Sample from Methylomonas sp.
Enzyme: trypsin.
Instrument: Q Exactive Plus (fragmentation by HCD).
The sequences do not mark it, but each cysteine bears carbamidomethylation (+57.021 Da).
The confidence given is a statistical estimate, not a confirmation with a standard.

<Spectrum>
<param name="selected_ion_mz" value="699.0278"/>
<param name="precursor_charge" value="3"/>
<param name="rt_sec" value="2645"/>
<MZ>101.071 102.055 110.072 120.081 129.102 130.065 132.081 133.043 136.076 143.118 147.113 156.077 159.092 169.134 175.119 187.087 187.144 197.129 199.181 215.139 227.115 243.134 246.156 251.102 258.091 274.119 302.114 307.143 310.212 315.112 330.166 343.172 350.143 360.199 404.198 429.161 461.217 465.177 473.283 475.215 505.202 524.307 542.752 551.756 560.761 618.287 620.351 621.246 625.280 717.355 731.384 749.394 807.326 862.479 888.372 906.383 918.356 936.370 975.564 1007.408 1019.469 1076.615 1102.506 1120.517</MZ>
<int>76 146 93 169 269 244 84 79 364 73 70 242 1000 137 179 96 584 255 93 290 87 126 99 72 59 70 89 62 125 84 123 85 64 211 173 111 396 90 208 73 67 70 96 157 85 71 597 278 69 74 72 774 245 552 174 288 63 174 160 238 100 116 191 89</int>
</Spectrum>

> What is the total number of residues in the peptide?
The peptide has 18 residues.

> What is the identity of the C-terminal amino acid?
Arginine, i.e. R.

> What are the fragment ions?
y(1) = 175.119; y(2) = 246.156; y(3) = 360.199; y(4) = 473.283; y(5) = 620.351; y(6) = 749.394; y(7) = 862.479; y(8) = 975.564; y(9) = 1076.615; b(8) = 906.383; b(9) = 1019.469; b(10) = 1120.517; b(10) 2+ = 560.761; y(3)-NH3 = 343.172; y(6)-H2O = 731.384; b(8)-H2O = 888.372; b(10)-H2O = 1102.506; b(10)-H2O 2+ = 551.756; a(1) = 102.055; int IT-CO = 187.144; int IT-H2O = 197.129; int IT = 215.139; int EI = 243.134; int SEI = 330.166; int PDSE = 429.161; immonium F = 120.081; immonium Y = 136.076

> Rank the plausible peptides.
EGYKPDSEITLLEFLNAR
How sure: almost certain, 99%

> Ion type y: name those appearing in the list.
y1, y2, y3, y4, y5, y6, y7, y8 and y9.

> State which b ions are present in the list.
b8, b9 and b10.

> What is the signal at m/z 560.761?
The ion b(10) 2+ gives the peak at m/z 560.761; it corresponds to the first 10 residues (EGYKPDSEIT), charge 2+.

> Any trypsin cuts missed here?
No site was missed.